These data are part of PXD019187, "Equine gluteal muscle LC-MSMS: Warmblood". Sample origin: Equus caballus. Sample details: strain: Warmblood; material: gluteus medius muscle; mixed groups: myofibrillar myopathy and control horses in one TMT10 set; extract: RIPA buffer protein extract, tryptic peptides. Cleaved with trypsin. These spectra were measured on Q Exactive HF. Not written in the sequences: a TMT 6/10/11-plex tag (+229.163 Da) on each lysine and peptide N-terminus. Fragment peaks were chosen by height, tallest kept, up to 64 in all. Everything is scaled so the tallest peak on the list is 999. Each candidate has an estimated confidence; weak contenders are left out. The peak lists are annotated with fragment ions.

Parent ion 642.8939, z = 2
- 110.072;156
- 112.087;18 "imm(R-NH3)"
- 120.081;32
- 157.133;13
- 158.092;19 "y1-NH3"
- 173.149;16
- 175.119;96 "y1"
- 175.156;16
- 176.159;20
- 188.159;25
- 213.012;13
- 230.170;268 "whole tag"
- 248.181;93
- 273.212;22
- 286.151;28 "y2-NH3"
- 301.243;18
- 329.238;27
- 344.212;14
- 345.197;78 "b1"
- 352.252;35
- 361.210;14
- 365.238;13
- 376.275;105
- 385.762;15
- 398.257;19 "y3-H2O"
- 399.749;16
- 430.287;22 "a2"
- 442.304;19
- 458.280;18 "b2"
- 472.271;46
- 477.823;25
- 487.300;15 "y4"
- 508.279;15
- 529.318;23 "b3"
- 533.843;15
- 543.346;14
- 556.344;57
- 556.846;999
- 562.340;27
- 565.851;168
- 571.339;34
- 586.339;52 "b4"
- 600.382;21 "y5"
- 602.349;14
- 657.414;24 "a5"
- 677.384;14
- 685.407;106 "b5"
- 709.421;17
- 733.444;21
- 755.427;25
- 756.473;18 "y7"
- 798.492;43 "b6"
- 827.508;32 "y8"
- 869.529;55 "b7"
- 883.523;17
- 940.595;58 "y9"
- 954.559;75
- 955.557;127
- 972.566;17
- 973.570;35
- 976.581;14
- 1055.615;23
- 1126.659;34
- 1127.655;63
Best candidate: DLAGVIAIQR
Conf.: almost certain, 99%
Modifications: only the fixed ones
Molecular formula: C54[13C]4H102N15[15N]O16
Calculated monoisotopic mass: 1283.7764 Da
Cleavages seen: 8 of 9
Measured neutral mass: 1283.773 Da
Order not shown by the fragments: I8-Q9